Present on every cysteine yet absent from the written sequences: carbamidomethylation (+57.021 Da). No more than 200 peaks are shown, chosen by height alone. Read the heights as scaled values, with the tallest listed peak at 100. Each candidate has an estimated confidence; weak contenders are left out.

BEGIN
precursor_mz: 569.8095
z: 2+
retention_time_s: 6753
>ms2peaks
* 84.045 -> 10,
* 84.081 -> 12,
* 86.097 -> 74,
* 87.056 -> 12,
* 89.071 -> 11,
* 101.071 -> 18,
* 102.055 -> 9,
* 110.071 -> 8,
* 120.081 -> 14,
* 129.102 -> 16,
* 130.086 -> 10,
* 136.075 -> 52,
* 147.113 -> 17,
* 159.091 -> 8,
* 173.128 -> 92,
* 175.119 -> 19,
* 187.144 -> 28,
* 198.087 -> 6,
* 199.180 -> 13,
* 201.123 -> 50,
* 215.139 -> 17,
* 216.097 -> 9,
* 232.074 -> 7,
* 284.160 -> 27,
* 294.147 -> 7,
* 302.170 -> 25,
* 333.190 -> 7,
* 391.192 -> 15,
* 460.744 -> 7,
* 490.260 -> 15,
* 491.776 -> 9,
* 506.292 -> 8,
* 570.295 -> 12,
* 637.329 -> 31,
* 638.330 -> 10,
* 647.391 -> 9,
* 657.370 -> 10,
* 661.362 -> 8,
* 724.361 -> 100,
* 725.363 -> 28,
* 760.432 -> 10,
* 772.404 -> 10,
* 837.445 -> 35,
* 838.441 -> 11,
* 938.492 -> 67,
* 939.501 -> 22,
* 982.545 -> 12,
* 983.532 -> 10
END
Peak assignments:
175.12: y1+ +R
391.19: y3+ +SE
490.26: y4+ +V
637.33: y5+ +F
724.36: y6+ +S
837.45: y7+ +L
938.49: y8+ +T
201.12: b2+ +SL
302.17: b3+ +T
460.74: y8-H2O++
284.16: b3-H2O+
173.13: a2+
187.14: int(LT-CO)
215.14: int(LT)
84.05: E-H2O immonium
86.10: L/I immonium
102.06: E immonium
120.08: F immonium
638.33: y5+ M+1
725.36: y6+ M+1
838.44: y7+ M+1
939.50: y8+ M+1
ID: SLTLSFVSER
Confidence: high
PTMs: none | Elemental formula: C50H83N13O17 | Theoretical neutral mass: 1137.6030 Da | Matched intensity: 69% | Backbone bonds with an ion: 7 of 9 | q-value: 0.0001 | Protein match: Leucine zipper protein 1 (LUZP1, Q86V48) | Location: 188-197 | Organism: Homo sapiens | Observed mass: 1137.604 Da | Residues whose order the peaks leave open: S1-L2, S8-E9

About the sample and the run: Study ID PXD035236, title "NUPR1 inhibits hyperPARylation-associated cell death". The sample originates from Homo sapiens. The protease used was trypsin. Recorded with HCD fragmentation (instrument: Q Exactive Plus).